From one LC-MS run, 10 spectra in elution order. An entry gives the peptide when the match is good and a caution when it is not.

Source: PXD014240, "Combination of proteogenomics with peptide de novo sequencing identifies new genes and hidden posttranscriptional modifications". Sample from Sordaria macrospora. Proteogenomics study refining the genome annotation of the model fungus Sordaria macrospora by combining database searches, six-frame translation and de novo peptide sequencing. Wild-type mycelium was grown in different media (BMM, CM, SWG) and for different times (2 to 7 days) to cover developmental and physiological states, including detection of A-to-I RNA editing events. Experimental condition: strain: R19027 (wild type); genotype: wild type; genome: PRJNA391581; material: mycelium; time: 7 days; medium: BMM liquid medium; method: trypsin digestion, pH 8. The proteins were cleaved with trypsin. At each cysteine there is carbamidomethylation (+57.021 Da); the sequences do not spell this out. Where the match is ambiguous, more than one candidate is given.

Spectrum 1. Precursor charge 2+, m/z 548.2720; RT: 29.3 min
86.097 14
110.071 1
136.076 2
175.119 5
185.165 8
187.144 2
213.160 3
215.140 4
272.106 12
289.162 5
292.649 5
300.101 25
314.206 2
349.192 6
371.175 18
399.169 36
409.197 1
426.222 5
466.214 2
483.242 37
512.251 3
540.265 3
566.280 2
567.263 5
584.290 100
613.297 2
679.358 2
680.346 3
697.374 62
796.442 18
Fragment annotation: no assignments
Leading candidate: unidentified

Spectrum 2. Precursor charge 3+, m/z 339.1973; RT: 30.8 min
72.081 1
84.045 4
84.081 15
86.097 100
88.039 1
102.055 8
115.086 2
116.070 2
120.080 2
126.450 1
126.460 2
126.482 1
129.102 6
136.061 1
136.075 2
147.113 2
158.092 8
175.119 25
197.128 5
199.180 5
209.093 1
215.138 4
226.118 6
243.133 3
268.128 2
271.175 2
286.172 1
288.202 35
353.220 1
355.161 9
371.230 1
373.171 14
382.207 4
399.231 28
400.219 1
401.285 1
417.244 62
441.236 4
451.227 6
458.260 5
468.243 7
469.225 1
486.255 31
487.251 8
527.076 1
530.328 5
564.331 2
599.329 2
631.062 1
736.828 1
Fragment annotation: 84.045 -> imm E-H2O, 84.081 -> imm K-NH3, 86.097 -> imm L/I, 88.039 -> a1, 102.055 -> imm E, 158.092 -> y1-NH3, 175.119 -> y1, 215.138 -> internal EL-CO, 226.118 -> b2-H2O, 243.133 -> internal EL, 271.175 -> y2-NH3, 288.202 -> y2, 353.220 -> internal KEL-H2O, 355.161 -> b3-H2O, 371.230 -> internal KEL, 373.171 -> b3, 399.231 -> y3-H2O, 400.219 -> y3-NH3, 417.244 -> y3, 458.260 -> a4, 468.243 -> b4-H2O, 469.225 -> b4-NH3, 486.255 -> b4, 530.328 -> y4
Leading candidate: DKELIELR (prob. 0.90)
PTMs: none; From protein: Myosin type II heavy chain (SMACR_01243, A0A8S8ZIF4); Protein positions: 1569-1576; Stretches of unproven order: D1-E3

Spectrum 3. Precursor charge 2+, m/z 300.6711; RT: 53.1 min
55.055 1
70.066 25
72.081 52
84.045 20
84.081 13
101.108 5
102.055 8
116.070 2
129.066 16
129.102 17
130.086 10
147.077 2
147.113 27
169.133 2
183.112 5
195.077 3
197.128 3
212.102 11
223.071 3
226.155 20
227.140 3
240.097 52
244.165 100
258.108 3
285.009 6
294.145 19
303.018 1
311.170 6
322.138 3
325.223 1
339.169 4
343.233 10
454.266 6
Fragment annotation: no assignments
Leading candidate: unidentified

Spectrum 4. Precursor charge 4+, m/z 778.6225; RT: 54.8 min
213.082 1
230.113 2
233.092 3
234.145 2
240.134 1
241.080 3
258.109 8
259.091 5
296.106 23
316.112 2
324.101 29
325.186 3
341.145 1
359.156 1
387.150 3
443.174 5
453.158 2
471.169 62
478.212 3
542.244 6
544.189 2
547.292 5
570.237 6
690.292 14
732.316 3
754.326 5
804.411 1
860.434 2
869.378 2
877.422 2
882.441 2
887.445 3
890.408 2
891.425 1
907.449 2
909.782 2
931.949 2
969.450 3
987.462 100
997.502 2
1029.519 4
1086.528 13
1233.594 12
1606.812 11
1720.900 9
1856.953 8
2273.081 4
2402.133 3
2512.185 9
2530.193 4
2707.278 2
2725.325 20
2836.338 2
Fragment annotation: 230.113 -> a3, 258.109 -> b3, 359.156 -> a4, 387.150 -> b4, 547.292 -> y4, 891.425 -> y7-NH3, 997.502 -> y17++, 1606.812 -> y14, 1856.953 -> y16, 2512.185 -> y21-NH3, 2725.325 -> y23, 2836.338 -> y24-H2O
Leading candidate: AGEEPVQEYDHHLGAINTLEFVDESRR (prob. 0.60)
Likely also present: CYFVPISPDEDSK (2+, m/z 778.85): 234.145 -> y2, 324.101 -> b2, 471.169 -> b3, 478.212 -> y4, 570.237 -> b4, 690.292 -> y6, 890.408 -> y8, 987.462 -> y9, 1086.528 -> y10, 1233.594 -> y11

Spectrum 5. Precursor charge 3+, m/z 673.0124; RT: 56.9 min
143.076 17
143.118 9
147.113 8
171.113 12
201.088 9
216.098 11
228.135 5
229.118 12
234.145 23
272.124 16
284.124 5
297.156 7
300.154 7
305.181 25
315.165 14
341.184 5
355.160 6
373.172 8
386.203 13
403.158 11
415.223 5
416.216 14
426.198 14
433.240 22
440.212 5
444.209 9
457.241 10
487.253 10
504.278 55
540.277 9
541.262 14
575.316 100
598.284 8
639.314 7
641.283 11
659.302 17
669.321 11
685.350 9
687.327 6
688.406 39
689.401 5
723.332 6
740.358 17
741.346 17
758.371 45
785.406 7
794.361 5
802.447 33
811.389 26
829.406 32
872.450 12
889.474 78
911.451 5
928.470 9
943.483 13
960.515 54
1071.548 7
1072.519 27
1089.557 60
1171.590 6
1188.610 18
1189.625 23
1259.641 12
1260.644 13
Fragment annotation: no assignments
Leading candidate: not identified

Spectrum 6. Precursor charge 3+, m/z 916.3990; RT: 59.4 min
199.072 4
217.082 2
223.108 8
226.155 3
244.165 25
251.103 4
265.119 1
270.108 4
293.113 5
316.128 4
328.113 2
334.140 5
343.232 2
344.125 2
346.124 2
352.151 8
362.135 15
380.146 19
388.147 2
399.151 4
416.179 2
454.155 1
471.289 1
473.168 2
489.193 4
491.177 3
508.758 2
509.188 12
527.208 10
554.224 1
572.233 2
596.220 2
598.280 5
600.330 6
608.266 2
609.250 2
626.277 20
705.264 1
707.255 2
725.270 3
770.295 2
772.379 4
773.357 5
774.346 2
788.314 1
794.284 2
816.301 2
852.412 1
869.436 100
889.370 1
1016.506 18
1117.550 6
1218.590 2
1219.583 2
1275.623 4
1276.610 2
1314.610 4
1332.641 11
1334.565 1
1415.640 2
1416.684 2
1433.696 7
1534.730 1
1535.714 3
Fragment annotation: no assignments
Leading candidate: no peptide assigned

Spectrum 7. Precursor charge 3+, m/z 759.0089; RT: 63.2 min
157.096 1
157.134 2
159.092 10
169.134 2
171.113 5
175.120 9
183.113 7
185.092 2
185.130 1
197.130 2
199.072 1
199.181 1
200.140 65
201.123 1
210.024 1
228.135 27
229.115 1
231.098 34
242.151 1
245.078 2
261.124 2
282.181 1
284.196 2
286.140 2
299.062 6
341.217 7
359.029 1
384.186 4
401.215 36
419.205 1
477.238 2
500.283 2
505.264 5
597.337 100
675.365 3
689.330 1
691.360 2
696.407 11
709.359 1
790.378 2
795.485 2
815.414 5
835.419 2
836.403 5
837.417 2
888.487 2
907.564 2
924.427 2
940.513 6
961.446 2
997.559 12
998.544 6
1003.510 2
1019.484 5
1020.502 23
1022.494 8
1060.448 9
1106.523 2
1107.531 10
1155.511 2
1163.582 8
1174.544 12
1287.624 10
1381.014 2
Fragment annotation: no assignments
Leading candidate: unassigned

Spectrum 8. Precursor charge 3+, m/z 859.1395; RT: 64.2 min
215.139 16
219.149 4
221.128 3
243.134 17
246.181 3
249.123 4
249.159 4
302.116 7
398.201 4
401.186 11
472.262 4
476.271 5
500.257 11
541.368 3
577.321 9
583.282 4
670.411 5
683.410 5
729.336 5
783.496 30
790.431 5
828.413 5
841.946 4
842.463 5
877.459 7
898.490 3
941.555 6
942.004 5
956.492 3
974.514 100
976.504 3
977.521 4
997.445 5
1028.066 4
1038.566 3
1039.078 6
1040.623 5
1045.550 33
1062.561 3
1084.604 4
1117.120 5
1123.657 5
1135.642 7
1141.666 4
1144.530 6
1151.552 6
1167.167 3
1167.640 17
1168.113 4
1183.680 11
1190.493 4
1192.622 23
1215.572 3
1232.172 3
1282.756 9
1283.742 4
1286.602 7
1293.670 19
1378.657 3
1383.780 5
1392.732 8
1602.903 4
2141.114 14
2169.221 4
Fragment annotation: no assignments
Leading candidate: not identified

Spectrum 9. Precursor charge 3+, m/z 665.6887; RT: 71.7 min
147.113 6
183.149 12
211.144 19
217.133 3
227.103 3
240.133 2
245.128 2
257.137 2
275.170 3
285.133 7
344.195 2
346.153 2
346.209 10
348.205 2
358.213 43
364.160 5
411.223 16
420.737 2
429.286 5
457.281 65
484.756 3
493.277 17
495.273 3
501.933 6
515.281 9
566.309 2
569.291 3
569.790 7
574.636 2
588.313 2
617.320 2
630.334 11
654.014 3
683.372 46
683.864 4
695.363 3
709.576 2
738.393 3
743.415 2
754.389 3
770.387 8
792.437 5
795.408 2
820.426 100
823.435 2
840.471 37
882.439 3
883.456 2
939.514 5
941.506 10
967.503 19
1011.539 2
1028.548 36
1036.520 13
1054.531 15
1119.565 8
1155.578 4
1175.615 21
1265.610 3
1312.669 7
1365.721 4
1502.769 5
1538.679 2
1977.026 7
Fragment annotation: no assignments
Leading candidate: unassigned

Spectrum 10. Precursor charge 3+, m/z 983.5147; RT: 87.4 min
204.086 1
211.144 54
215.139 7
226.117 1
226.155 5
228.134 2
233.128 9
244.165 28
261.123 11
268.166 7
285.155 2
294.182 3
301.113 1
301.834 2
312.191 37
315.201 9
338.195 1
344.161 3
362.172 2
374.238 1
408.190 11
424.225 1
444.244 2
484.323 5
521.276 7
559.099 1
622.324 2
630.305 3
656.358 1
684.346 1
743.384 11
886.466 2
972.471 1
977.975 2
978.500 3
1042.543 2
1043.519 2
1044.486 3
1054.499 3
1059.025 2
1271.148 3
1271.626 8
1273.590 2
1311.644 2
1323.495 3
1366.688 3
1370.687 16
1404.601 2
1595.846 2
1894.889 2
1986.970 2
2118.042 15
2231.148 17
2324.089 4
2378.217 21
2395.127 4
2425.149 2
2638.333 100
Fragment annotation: no assignments
Leading candidate: unknown